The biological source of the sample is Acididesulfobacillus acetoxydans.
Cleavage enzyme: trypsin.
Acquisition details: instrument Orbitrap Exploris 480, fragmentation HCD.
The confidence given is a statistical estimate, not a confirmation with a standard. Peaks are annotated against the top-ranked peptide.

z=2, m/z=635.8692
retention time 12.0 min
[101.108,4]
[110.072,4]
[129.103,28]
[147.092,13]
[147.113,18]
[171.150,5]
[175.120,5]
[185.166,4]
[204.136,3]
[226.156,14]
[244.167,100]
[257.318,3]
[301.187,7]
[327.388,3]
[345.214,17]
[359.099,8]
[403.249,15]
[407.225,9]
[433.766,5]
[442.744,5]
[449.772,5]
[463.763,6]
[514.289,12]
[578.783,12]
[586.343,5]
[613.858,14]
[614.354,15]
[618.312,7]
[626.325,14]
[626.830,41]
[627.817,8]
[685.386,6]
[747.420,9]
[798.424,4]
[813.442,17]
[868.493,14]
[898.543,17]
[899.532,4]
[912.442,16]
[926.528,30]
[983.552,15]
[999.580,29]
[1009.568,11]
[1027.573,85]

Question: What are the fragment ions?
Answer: {"147.113": "y1+ +K", "244.167": "y2+ +P", "345.214": "y3+ +T", "868.493": "y9+", "586.343": "y11++ +FR", "403.249": "b3+ +VFR", "685.386": "b6+ +PGQ", "813.442": "b8+ +AG", "407.225": "b8++", "926.528": "b9+ +I", "463.763": "b9++", "1027.573": "b10+ +T", "514.289": "b10++", "129.103": "y1-H2O+", "226.156": "y2-H2O+", "1009.568": "b10-H2O+", "999.580": "a10+", "101.108": "imm. K"}

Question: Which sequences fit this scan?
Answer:
- VFRPGQAGITPK (confidence 99%)

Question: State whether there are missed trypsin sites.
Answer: None present.

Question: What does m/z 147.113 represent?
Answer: At m/z 147.113: y1+, corresponding to the last residue (K), charge 1+.

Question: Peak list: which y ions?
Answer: y1, y2, y3, y9 and y11.

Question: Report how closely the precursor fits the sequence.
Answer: The mass error is +3.5 ppm, as the calculated m/z is 635.8670.